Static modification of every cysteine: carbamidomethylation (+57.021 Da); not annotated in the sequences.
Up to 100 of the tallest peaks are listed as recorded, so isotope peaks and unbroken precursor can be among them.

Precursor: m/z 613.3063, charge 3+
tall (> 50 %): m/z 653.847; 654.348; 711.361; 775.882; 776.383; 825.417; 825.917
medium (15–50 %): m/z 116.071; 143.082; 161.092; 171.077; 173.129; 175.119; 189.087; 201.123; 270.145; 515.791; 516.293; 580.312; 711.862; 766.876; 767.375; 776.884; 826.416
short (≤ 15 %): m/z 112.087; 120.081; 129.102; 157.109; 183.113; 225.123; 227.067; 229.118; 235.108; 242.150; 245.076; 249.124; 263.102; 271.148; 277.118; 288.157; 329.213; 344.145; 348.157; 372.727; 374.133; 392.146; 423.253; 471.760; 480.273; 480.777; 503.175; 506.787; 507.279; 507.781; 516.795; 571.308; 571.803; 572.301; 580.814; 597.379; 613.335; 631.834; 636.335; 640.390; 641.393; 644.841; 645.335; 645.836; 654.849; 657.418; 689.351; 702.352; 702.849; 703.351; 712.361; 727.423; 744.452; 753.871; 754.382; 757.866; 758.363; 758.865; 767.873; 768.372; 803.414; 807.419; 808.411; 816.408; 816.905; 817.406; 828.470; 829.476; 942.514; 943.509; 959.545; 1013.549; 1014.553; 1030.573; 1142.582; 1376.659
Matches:
* STVEDFEANTSPTKRR (0.99)
Modified residues: none; Precursor error: +0.3 ppm; Matched intensity: 91%; Bonds covered: 11 of 15; Order not fixed by the main ion series: S1-T2, P12-R15
Marked peaks: [(112.087, "imm. R-NH3"), (120.081, "imm. F"), (157.109, "y1-H2O"), (161.092, "a2"), (171.077, "b2-H2O"), (173.129, "internal-TV-CO"), (175.119, "y1"), (183.113, "internal-TV-H2O"), (189.087, "b2"), (201.123, "internal-TV"), (227.067, "internal-ED-H2O"), (229.118, "internal-VE"), (235.108, "internal-DF-CO"), (245.076, "internal-ED"), (249.124, "internal-FE-CO"), (263.102, "internal-DF"), (270.145, "b3-H2O"), (271.148, "b3-H2O M+1"), (277.118, "internal-FE"), (288.157, "b3"), (329.213, "y5++"), (344.145, "internal-VED"), (348.157, "internal-FEA"), (372.727, "y6++"), (374.133, "internal-EDF-H2O"), (392.146, "internal-EDF"), (423.253, "y7++"), (471.760, "y8-NH3++"), (480.273, "y8++"), (480.777, "y8++ M+1"), (506.787, "y9-H2O++"), (507.279, "y9-NH3++"), (507.781, "y9-NH3++ M+1"), (515.791, "y9++"), (516.293, "y9++ M+1"), (516.795, "y9++ M+2"), (571.308, "y10-H2O++"), (571.803, "y10-NH3++"), (572.301, "y10-NH3++ M+1"), (580.312, "y10++"), (580.814, "y10++ M+1"), (640.390, "y5-NH3"), (641.393, "y5-NH3 M+1"), (644.841, "y11-H2O++"), (645.335, "y11-NH3++"), (645.836, "y11-NH3++ M+1"), (653.847, "y11++"), (654.348, "y11++ M+1"), (654.849, "y11++ M+2"), (657.418, "y5"), (702.352, "y12-H2O++"), (702.849, "y12-NH3++"), (703.351, "y12-NH3++ M+1"), (711.361, "y12++"), (711.862, "y12++ M+1"), (712.361, "y12++ M+2"), (727.423, "y6-NH3"), (744.452, "y6"), (766.876, "y13-H2O++"), (767.375, "y13-NH3++"), (767.873, "y13-NH3++ M+1"), (768.372, "y13-NH3++ M+2"), (775.882, "y13++"), (776.383, "y13++ M+1"), (776.884, "y13++ M+2"), (816.408, "y14-H2O++"), (816.905, "y14-NH3++"), (817.406, "y14-NH3++ M+1"), (825.417, "y14++"), (825.917, "y14++ M+1"), (826.416, "y14++ M+2"), (828.470, "y7-NH3"), (829.476, "y7-NH3 M+1"), (942.514, "y8-NH3"), (959.545, "y8"), (1013.549, "y9-NH3"), (1014.553, "y9-NH3 M+1"), (1030.573, "y9"), (1142.582, "y10-NH3")]

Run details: Conditions of this sample: run type: standard. These are HCD spectra. Sample: chemically synthesised peptides.